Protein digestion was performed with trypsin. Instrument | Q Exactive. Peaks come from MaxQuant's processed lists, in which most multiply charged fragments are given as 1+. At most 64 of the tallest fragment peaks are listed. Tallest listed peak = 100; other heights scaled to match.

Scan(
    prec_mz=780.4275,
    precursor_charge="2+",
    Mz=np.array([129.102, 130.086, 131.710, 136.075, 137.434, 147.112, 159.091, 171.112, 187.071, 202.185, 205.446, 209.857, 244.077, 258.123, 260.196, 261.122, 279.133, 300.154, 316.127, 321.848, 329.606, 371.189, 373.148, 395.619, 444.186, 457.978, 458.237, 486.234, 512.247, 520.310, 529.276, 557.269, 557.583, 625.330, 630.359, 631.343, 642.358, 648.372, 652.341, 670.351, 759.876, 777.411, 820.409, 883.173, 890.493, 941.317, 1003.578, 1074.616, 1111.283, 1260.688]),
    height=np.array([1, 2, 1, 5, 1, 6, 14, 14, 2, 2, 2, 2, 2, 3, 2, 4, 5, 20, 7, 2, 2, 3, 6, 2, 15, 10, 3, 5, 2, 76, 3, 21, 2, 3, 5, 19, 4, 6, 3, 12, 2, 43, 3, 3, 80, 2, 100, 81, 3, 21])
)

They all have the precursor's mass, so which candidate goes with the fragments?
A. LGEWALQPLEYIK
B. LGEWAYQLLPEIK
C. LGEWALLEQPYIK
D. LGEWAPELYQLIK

Choice C (LGEWALLEQPYIK).

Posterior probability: 99%
Assigned peaks: 1003.58 y8 | 1074.62 y9 | 890.49 y7 | 520.31 y4 | 777.41 y6 | 557.27 b5 | 1260.69 y10 | 300.15 b3 | 631.34 y5-17 | 444.19 GEWA internal | 159.09 immonium W | 171.11 b2 | 670.35 b6 | 316.13 EW internal | 147.11 y1 | 648.37 y5 | 373.15 GEW internal | 136.08 immonium Y | 486.23 b4 | 261.12 PY internal | 642.36 a6 | 371.19 LEQ internal | 258.12 WA internal | 458.24 a4 | 529.28 a5 | 652.34 b6-18 | 260.20 y2 | 187.07 GE internal | 130.09 y1-17 | 129.10 y1-18